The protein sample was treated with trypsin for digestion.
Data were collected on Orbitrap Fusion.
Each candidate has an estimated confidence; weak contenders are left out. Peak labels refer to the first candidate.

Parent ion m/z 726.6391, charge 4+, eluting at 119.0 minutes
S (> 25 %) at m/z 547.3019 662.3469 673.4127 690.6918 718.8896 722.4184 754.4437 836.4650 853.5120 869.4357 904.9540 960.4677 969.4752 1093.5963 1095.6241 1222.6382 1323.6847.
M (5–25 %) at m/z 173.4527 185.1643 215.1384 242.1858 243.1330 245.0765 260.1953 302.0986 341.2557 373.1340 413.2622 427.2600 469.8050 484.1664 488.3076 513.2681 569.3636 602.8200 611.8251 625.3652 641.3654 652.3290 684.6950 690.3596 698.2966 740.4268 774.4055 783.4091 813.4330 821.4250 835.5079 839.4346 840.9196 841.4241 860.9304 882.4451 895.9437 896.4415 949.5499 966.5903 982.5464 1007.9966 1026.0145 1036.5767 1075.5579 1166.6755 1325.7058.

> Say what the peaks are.
y2 (260.1953), y4 (488.3076), y5 (625.3652), y6 (722.4184), y7 (836.4650), y8 (949.5499), y9 (1036.5767), y10 (1093.5963), y10^2+ (547.3019), y11 (1222.6382), y11^2+ (611.8251), y12 (1323.6847), y12^2+ (662.3469), y13^2+ (718.8896), y14^2+ (783.4091), y15^2+ (840.9196), y16^2+ (869.4357), y17^2+ (904.9540), y18^2+ (969.4752), y19^2+ (1026.0145), y20^2+ (1075.5579), b2 (242.1858), b3 (341.2557), b5 (569.3636), b7 (754.4437), b8 (853.5120), b8^2+ (427.2600), b9 (966.5903), b11 (1166.6755), y11-H2O^2+ (602.8200), y14-H2O^2+ (774.4055), y17-H2O^2+ (895.9437), y17-NH3^2+ (896.4415), y18-H2O^2+ (960.4677), b8-H2O (835.5079), int. LT (215.1384), int. LE (243.1330), int. DE (245.0765), int. GDE (302.0986), int. EAGD (373.1340), y15^2+ isotope (841.4241)

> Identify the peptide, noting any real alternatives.
IKVLDGQVLEAGDELTEGSINPHDILK
Confidence: 99%
Alternatives: nothing close

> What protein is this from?
DNA-directed RNA polymerase subunit beta' (rpoC, A0AA41K4W1, Enterocloster citroniae), residues 1002 to 1028 (shared; other genes: 1).

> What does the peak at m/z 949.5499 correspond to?
The ion observed at m/z 949.5499 is y8. It represents the last 8 residues (INPHDILK), charge 1+.

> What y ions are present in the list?
y2, y4, y5, y6, y7, y8, y9, y10, y11, y12, y13, y14, y15, y16, y17, y18, y19 and y20.